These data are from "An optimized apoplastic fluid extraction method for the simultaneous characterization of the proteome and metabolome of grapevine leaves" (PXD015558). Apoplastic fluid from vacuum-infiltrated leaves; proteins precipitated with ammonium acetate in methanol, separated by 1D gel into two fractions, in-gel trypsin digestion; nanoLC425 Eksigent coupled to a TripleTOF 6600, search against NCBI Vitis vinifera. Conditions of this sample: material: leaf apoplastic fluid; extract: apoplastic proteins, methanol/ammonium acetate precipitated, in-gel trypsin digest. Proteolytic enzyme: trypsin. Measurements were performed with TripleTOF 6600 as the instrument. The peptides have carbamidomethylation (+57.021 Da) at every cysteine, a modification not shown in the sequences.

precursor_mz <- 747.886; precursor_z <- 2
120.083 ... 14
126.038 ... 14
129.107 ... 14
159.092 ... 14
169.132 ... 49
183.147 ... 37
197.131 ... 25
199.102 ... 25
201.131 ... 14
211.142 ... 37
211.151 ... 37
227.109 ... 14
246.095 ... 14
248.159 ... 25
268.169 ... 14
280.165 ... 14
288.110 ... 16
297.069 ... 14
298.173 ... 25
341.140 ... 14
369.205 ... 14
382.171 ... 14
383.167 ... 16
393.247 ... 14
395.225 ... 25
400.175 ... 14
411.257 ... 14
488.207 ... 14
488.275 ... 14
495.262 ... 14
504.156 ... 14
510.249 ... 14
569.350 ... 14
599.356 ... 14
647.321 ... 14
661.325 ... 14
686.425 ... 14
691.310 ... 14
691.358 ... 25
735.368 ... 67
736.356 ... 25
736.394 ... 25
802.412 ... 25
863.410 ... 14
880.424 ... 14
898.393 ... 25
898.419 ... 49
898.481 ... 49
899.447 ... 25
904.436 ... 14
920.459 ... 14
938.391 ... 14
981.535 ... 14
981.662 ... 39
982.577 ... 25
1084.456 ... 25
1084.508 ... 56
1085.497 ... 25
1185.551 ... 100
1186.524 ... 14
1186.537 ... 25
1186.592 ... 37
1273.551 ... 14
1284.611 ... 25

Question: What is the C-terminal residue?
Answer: Residue: lysine (K).

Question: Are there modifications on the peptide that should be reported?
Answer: Negative.

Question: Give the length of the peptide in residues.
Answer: The peptide is 12 residues long.

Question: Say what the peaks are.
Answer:
248.159,y2 +TK
395.225,y3 +F
510.249,y4 +D
735.368,y6 +PQ
898.419,y7 +Y
1084.508,y8 +W
1185.551,y9 +T
1284.611,y10 +V
211.142,b2 +LP
411.257,b4 +VT
880.424,y7-H2O
393.247,b4-H2O
183.147,a2
280.165,internal-PVT-H2O
298.173,internal-PVT
341.140,internal-PQD
488.207,internal-PQDF
647.321,internal-PVTWY
120.083,imm(F)
159.092,imm(W)
1085.497,y8 M+1
1186.537,y9 M+1

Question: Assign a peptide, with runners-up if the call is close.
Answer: LPVTWYPQDFTK
Estimated confidence: confident
Alternatives: none close

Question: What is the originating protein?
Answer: Putative beta-D-xylosidase 7 (BXL7_2, A0A438F8J6), residues 601 to 612 (not unique: other genes encoding it, 2).

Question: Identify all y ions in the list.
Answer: y2, y3, y4, y6, y7, y8, y9 and y10.

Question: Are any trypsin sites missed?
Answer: No site was missed.

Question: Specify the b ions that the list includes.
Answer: b2 and b4.